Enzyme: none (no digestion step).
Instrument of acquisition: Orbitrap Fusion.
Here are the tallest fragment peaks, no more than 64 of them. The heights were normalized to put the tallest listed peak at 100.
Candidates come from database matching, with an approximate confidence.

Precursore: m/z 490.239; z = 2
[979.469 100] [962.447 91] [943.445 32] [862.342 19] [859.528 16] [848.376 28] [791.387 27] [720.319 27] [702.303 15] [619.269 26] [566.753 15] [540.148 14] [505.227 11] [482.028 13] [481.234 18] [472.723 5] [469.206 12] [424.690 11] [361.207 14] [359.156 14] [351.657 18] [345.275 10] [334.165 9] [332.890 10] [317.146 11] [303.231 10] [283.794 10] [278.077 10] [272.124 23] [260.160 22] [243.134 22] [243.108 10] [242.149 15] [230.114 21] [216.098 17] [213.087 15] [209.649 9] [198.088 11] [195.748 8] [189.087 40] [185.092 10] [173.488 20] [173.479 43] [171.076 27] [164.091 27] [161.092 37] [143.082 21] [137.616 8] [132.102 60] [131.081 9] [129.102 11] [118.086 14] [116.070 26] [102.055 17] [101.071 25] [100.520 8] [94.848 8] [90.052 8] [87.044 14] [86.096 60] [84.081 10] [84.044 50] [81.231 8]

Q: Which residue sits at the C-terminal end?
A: L/I, leucine or isoleucine.

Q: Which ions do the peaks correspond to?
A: 979.469 prec, 132.102 y1, 86.096 immonium L/I, 84.044 immonium Q-NH3, 189.087 b2, 161.092 a2, 848.376 b8, 171.076 b2-H2O, 720.319 b7, 791.387 y7, 619.269 b6, 101.071 immonium Q, 272.124 b3-H2O, 243.134 y2-NH3, 260.160 y2, 481.234 prec-H2O²⁺, 242.149 y2-H2O, 702.303 b7-H2O, 361.207 y3, 359.156 b4-H2O, 505.227 b5, 317.146 int(TSQ)

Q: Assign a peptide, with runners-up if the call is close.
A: STTSQNTQL
Match probability: 0.99

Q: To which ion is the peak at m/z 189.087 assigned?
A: m/z 189.087 is b2: the first 2 residues (ST), charge 1+.

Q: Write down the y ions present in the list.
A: y1, y2, y3 and y7.

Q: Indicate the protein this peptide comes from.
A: Cytoskeleton-associated protein 2 (CKAP2, Q8WWK9), residues 244 to 252.

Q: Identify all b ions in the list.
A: b2, b5, b6, b7 and b8.